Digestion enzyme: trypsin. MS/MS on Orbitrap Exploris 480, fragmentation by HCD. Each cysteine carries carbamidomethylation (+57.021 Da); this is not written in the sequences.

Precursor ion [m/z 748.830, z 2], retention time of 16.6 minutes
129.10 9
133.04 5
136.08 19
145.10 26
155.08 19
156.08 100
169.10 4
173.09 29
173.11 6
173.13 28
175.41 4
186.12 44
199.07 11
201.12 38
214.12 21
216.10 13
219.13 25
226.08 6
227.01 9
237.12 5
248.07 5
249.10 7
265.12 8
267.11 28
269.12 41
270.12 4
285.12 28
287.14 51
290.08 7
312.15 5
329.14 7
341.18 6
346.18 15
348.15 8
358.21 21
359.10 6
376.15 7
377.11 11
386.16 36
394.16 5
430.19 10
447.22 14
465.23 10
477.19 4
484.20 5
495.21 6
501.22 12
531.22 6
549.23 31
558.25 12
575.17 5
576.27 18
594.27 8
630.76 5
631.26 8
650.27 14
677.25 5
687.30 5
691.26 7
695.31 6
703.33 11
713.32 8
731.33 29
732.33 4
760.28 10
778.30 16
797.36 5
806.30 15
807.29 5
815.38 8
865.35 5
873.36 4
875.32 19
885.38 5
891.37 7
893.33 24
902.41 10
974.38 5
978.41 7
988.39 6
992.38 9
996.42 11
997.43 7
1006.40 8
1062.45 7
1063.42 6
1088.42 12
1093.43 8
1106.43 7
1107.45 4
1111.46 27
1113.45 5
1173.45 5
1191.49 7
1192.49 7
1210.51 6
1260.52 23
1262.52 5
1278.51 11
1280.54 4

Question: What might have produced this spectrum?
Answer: ATNVDGKESCESLS
Confidence: 0.99
Not ruled out: none

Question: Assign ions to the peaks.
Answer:
287.14 b3
269.12 b3-H2O
201.12 y2-H2O
173.09 b2
1111.46 y10
145.10 a2
219.13 y2
1260.52 b12-H2O
155.08 b2-H2O
558.25 b6
501.22 b5
377.11 internal ESC
996.42 y9
1278.51 b12
902.41 b9
430.19 internal TNVD
713.32 y13++
631.26 b12-NH3++
1093.43 y10-H2O
815.38 b8
978.41 y9-H2O
329.14 internal NVD
1192.49 y11-H2O
1062.45 b10
1191.49 b11
1210.51 y11
359.10 internal ESC-H2O
133.04 imm. C(cam)
687.30 b13-H2O++
797.36 b8-H2O
885.38 b9-NH3
630.76 b12-H2O++
484.20 b5-NH3

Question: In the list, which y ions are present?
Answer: y2, y9, y10, y11 and y13.

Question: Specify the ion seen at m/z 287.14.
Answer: That's b3 at m/z 287.14, in other words the first 3 residues (ATN), charge 1+.